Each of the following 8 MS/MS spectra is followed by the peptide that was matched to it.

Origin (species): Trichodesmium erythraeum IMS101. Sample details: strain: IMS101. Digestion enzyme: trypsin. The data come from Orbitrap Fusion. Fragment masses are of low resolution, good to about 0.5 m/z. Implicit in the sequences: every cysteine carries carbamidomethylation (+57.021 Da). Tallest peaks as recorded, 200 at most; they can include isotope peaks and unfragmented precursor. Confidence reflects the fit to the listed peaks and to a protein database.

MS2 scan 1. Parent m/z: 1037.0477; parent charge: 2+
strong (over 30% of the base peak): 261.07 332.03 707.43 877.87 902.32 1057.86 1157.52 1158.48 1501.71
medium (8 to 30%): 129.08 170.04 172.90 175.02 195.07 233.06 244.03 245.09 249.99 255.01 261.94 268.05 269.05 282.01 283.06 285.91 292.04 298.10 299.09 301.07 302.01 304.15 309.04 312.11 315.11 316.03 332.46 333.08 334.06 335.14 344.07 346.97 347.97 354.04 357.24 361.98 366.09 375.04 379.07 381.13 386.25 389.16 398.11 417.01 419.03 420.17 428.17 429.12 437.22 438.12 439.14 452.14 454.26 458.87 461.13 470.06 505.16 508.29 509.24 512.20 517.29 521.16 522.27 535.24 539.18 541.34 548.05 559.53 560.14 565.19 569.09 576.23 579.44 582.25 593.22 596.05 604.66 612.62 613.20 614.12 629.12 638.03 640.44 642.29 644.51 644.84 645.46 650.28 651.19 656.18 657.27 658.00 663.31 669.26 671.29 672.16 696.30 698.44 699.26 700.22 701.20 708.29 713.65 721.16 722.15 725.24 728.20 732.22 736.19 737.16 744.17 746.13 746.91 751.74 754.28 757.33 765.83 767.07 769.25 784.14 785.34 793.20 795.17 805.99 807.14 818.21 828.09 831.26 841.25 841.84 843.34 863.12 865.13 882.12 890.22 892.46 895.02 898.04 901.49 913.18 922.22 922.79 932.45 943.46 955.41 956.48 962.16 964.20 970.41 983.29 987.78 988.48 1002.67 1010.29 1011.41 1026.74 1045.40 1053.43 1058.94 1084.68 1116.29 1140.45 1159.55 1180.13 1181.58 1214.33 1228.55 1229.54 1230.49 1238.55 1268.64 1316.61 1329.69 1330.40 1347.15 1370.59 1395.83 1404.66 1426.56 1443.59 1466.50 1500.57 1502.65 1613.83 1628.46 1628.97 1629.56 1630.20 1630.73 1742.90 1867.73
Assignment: M(+15.99)LALQGNTAPYLLYAYVR
Reliability: 0.99
PTMs: oxidation on M1
Calculated mass: 2072.0765 Da
Protein: Arginine--tRNA ligase (argS, Q10XL4)
Organism: Trichodesmium erythraeum
Stretches of unproven order: M1-L2, L4-G6, P10-L13, Y16-V17
Fragment annotation: [(175.02, "y1"), (233.06, "a2"), (261.07, "b2"), (304.15, "a3"), (332.03, "b3"), (437.22, "y3"), (508.29, "y4"), (613.20, "b6-NH3"), (671.29, "y5"), (744.17, "b7"), (1157.52, "y9"), (1158.48, "y9 isotope"), (1228.55, "y10"), (1229.54, "y10 isotope"), (1329.69, "y11"), (1443.59, "y12")]

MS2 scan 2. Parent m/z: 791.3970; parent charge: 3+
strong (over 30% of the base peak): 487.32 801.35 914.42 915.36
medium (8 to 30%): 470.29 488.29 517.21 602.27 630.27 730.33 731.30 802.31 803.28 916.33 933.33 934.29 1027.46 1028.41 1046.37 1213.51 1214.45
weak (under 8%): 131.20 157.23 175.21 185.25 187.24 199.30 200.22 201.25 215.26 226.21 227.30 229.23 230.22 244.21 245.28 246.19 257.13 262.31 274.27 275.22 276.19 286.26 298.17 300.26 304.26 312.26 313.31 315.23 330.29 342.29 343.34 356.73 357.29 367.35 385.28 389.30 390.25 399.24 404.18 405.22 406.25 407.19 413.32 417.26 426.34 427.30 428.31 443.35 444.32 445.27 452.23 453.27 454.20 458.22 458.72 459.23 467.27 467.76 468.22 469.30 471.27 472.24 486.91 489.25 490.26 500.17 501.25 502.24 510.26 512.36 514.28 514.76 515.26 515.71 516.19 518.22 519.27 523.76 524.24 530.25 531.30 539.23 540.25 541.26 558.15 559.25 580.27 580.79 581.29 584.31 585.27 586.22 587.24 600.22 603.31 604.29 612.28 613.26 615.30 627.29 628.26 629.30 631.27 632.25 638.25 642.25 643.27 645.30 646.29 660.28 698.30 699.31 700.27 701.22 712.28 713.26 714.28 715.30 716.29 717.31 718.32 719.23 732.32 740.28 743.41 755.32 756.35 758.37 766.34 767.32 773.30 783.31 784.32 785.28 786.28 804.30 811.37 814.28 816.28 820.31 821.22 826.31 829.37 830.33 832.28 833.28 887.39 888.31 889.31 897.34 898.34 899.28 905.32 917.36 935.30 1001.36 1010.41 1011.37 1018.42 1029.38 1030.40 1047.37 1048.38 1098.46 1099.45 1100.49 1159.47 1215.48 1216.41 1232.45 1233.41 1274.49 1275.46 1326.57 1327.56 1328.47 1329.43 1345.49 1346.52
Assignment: ICDQISDTIIDAILAQDPQSR
Reliability: 0.99
PTMs: only the fixed ones
Calculated mass: 2371.1689 Da
Protein: S-adenosylmethionine synthase (metK, Q10VU5)
Organism: Trichodesmium erythraeum
Stretches of unproven order: I1-Q4, P18-R21
Fragment annotation: [(470.29, "y4-NH3"), (471.27, "y4-NH3 isotope"), (487.32, "y4"), (488.29, "y4 isotope"), (517.21, "b4"), (518.22, "b4 isotope"), (580.27, "b10++"), (585.27, "y5-NH3"), (602.27, "y5"), (603.31, "y5 isotope"), (613.26, "b5-NH3"), (630.27, "b5"), (631.27, "b5 isotope"), (699.31, "b6-H2O"), (700.27, "b6-H2O isotope"), (713.26, "y6-NH3"), (714.28, "y6-NH3 isotope"), (717.31, "b6"), (718.32, "b6 isotope"), (730.33, "y6"), (731.30, "y6 isotope"), (784.32, "y7-NH3"), (801.35, "y7"), (802.31, "y7 isotope"), (832.28, "b7"), (833.28, "b7 isotope"), (914.42, "y8"), (915.36, "b8-H2O"), (933.33, "b8"), (934.29, "b8 isotope"), (1027.46, "y9"), (1028.41, "b9-H2O"), (1046.37, "b9"), (1047.37, "b9 isotope"), (1098.46, "y10"), (1213.51, "y11"), (1274.49, "b11"), (1275.46, "b11 isotope"), (1326.57, "y12"), (1327.56, "b12-H2O"), (1328.47, "b12-H2O isotope")]

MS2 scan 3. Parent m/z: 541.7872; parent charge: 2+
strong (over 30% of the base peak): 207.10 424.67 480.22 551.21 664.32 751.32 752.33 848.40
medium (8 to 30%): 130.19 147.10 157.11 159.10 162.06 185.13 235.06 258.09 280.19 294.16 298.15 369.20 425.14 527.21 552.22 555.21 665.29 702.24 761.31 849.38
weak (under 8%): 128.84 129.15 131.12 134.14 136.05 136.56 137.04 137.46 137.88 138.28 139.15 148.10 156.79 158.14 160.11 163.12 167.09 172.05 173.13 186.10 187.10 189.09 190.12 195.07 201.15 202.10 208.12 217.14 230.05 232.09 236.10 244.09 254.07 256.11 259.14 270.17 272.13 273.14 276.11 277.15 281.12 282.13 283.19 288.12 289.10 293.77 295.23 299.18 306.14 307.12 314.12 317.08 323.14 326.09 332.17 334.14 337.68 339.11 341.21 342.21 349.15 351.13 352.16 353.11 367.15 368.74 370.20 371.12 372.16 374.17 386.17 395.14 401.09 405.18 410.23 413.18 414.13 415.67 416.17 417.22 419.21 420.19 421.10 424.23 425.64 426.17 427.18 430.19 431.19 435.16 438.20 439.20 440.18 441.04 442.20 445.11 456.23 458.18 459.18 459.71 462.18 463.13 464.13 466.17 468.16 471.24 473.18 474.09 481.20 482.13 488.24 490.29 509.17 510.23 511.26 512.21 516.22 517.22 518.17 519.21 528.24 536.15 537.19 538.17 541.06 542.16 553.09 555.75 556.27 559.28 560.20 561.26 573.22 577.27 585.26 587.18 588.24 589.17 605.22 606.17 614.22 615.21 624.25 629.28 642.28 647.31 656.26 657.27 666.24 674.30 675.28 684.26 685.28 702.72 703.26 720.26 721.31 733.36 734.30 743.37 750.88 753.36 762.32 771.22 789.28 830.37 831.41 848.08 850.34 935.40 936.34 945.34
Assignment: FSPSLAWFK
Reliability: 0.99
PTMs: none
Calculated mass: 1081.5597 Da
Protein: Photosystem I P700 chlorophyll a apoprotein A2 (psaB, Q10VT8)
Organism: Trichodesmium erythraeum
Stretches of unproven order: none
Fragment annotation: [(129.15, "y1-H2O"), (147.10, "y1"), (159.10, "immonium W"), (207.10, "a2"), (235.06, "b2"), (294.16, "y2"), (424.67, "y7++"), (480.22, "y3"), (481.20, "y3 isotope"), (551.21, "y4"), (552.22, "y4 isotope"), (647.31, "y5-NH3"), (664.32, "y5"), (665.29, "y5 isotope"), (733.36, "y6-H2O"), (751.32, "y6"), (752.33, "y6 isotope"), (761.31, "a7"), (830.37, "y7-H2O"), (831.41, "y7-H2O isotope"), (848.40, "y7"), (849.38, "y7 isotope"), (935.40, "y8")]

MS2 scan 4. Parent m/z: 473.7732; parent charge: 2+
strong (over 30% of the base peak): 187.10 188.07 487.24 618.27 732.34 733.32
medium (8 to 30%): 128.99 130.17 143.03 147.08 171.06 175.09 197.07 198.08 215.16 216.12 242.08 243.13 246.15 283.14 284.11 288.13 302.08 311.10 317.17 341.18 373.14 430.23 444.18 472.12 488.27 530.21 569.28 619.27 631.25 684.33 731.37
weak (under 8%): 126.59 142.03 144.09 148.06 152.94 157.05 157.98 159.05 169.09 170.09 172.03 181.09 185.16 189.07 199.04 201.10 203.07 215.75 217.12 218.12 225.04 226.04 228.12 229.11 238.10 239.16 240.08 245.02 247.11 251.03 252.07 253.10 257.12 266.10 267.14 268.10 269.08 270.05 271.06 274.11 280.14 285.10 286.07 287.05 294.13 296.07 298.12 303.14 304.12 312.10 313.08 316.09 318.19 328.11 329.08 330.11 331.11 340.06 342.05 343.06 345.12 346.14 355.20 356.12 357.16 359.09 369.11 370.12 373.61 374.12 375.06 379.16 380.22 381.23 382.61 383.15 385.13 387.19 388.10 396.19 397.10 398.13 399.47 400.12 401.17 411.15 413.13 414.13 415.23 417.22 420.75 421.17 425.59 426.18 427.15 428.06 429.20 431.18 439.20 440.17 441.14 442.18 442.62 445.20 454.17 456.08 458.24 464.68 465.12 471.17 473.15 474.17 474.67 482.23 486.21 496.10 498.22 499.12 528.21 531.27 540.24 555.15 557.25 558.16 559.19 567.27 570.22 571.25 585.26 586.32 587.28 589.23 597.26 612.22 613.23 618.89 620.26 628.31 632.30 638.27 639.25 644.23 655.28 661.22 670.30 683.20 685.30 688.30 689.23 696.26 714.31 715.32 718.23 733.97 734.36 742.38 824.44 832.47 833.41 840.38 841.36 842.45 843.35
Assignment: NTLMGIAVK
Reliability: 0.99
PTMs: none
Calculated mass: 945.5317 Da
Protein: Large ribosomal subunit protein uL10 (rplJ, Q119S8)
Organism: Trichodesmium erythraeum
Stretches of unproven order: none
Fragment annotation: [(128.99, "y1-H2O"), (147.08, "y1"), (198.08, "b2-H2O"), (216.12, "b2"), (246.15, "y2"), (311.10, "b3-H2O"), (317.17, "y3"), (430.23, "y4"), (487.24, "y5"), (488.27, "y5 isotope"), (618.27, "y6"), (684.33, "b7-NH3"), (731.37, "y7"), (832.47, "y8")]

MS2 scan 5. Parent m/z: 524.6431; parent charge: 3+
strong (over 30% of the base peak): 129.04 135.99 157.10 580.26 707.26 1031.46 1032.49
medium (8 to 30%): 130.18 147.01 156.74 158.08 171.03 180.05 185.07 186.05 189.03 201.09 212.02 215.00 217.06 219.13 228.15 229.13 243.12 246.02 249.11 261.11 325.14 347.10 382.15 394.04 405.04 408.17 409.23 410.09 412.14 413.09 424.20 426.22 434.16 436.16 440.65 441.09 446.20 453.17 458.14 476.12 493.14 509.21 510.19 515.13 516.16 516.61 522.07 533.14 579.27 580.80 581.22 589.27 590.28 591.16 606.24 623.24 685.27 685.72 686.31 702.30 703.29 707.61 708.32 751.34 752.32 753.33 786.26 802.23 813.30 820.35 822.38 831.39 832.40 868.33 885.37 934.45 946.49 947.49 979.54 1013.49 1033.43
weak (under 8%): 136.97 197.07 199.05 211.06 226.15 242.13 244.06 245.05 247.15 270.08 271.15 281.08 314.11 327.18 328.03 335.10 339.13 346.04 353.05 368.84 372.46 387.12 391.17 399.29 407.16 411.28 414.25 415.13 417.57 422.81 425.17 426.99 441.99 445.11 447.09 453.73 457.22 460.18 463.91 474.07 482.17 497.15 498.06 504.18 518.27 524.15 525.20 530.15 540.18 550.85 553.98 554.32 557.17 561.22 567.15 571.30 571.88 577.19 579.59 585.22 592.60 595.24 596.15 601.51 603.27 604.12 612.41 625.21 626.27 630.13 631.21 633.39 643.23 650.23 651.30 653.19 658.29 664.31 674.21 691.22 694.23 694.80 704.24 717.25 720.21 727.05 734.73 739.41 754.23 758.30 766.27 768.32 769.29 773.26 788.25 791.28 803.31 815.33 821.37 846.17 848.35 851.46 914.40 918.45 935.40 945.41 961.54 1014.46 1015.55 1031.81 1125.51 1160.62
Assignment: ALEVKPNLGAGIYVK
Reliability: 0.99
PTMs: none
Calculated mass: 1570.9083 Da
Protein: TPR repeat (Tery_4723, Q10VN9)
Organism: Trichodesmium erythraeum
Stretches of unproven order: G11-I12
Fragment annotation: [(129.04, "y1-H2O"), (135.99, "immonium Y"), (147.01, "y1"), (157.10, "a2"), (185.07, "b2"), (246.02, "y2"), (314.11, "b3"), (409.23, "y3"), (413.09, "b4"), (516.16, "y10++"), (579.27, "y5"), (580.26, "y11++"), (650.23, "y6"), (707.26, "y7"), (751.34, "y14++"), (820.35, "y8"), (934.45, "y9"), (935.40, "y9 isotope"), (1031.46, "y10")]

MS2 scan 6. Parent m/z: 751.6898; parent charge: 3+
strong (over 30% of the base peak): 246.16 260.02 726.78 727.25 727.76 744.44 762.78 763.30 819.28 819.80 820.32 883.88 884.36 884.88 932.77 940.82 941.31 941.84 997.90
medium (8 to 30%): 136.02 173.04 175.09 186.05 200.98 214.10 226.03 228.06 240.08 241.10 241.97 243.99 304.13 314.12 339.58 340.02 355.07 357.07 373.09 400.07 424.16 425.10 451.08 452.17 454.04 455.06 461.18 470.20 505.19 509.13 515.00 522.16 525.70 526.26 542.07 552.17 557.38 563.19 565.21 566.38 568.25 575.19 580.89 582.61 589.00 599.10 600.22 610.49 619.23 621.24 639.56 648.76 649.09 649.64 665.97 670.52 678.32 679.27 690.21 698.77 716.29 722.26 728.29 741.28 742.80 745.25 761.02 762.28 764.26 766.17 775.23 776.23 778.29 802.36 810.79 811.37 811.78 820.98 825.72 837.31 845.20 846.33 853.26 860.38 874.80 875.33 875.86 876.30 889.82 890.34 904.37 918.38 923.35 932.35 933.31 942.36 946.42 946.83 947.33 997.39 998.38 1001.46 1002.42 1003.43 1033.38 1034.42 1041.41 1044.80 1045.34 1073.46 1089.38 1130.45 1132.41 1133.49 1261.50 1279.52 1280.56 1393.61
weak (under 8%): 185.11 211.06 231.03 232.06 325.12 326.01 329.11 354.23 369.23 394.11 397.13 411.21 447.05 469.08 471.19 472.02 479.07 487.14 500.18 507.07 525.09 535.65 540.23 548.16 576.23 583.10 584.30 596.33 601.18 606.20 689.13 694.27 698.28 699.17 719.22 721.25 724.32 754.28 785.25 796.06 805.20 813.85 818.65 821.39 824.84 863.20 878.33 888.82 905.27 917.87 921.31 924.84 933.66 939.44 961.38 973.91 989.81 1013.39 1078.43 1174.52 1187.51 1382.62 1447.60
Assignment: DGSLNENAGVFVEQDRFEAR
Reliability: 0.99
PTMs: none
Calculated mass: 2252.0458 Da
Protein: Valine--tRNA ligase (valS, Q10YZ0)
Organism: Trichodesmium erythraeum
Stretches of unproven order: D1-G2, F11-E13, Q14-D15, F17-E18
Fragment annotation: [(173.04, "b2"), (175.09, "y1"), (232.06, "a3"), (246.16, "y2"), (260.02, "b3"), (373.09, "b4"), (487.14, "b5"), (522.16, "y4"), (649.09, "y10++"), (678.32, "y5"), (679.27, "y5 isotope"), (698.28, "y11++"), (727.25, "y12++"), (762.78, "y13++"), (819.80, "y14++"), (884.36, "y15++"), (921.31, "y7"), (941.31, "y16++"), (997.90, "y17++")]

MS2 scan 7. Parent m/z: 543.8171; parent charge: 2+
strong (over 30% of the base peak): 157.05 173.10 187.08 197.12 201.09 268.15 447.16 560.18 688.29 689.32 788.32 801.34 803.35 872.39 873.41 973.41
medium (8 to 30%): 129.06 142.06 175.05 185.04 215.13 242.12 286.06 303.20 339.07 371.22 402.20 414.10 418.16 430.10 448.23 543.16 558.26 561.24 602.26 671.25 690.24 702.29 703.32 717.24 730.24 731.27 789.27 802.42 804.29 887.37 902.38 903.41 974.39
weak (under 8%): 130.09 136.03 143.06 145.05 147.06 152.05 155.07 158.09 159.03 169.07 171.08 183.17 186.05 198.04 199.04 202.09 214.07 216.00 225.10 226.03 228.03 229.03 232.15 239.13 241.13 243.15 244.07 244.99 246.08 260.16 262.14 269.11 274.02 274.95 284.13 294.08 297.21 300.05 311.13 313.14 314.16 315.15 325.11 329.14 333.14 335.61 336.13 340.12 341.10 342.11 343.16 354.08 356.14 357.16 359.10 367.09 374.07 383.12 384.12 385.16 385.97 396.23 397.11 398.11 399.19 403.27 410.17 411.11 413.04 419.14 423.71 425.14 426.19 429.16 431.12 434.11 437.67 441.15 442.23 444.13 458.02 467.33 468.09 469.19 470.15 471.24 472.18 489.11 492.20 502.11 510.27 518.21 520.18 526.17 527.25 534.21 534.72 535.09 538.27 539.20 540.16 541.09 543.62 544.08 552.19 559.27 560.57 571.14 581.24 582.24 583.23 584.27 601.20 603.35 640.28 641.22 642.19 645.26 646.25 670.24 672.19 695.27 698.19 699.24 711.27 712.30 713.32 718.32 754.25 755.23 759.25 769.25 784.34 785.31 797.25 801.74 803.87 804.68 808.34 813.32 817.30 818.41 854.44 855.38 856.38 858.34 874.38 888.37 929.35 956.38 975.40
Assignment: ITALQINASR
Reliability: 0.99
PTMs: none
Calculated mass: 1085.6193 Da
Protein: Uncharacterized protein (Tery_1021, Q117C7)
Organism: Trichodesmium erythraeum
Stretches of unproven order: none
Fragment annotation: [(157.05, "y1-H2O"), (175.05, "y1"), (187.08, "a2"), (197.12, "b2-H2O"), (215.13, "b2"), (262.14, "y2"), (268.15, "b3-H2O"), (286.06, "b3"), (333.14, "y3"), (371.22, "a4"), (430.10, "y4-NH3"), (431.12, "y4-NH3 isotope"), (447.16, "y4"), (448.23, "y4 isotope"), (527.25, "b5"), (560.18, "y5"), (640.28, "b6"), (671.25, "y6-NH3"), (688.29, "y6"), (689.32, "y6 isotope"), (801.34, "y7"), (808.34, "b8-NH3"), (872.39, "y8"), (873.41, "y8 isotope"), (973.41, "y9"), (974.39, "y9 isotope")]

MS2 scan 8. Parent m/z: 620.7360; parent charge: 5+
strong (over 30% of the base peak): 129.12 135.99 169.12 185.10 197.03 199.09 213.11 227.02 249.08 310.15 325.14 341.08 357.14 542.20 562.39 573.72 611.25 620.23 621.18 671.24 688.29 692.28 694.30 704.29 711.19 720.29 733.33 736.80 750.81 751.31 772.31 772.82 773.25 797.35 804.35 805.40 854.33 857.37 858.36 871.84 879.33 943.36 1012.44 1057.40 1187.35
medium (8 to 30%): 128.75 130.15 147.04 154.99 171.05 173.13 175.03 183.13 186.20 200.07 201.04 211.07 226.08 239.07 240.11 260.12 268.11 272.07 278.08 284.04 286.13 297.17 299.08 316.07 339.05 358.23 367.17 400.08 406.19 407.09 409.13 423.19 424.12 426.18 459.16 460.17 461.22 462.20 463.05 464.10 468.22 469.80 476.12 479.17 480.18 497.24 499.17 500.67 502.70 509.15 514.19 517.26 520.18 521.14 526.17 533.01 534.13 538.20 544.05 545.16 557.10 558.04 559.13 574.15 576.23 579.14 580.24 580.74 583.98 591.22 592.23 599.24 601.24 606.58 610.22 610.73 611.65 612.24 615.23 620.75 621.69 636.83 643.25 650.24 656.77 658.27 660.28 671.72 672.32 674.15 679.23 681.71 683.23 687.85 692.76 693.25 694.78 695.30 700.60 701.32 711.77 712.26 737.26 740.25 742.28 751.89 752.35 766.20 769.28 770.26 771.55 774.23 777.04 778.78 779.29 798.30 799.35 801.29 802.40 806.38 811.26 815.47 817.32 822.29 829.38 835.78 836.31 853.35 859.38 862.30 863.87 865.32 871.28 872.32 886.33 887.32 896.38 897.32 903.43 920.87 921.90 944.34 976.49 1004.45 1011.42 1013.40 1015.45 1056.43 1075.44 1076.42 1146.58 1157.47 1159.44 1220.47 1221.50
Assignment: VAQQEKPGAIHIDLPENIAAM(+15.99)SVEGKPLK
Reliability: 0.99
PTMs: oxidation on M21
Calculated mass: 3098.6434 Da
Protein: Acetolactate synthase, large subunit (Tery_1928, Q113Z1)
Organism: Trichodesmium erythraeum
Stretches of unproven order: V1-A2, Q4-H11, I12-D13, P15-E16, A20-M21, G25-K26
Fragment annotation: [(147.04, "y1"), (171.05, "b2"), (260.12, "y2"), (299.08, "b3"), (357.14, "y3"), (358.23, "y3 isotope"), (542.20, "y5"), (671.24, "y6"), (694.30, "b13++"), (750.81, "b14++"), (770.26, "y7"), (857.37, "y8"), (858.36, "y8 isotope"), (863.87, "b16++"), (920.87, "b17++"), (1075.44, "y10"), (1076.42, "y10 isotope"), (1146.58, "y11"), (1159.44, "b11")]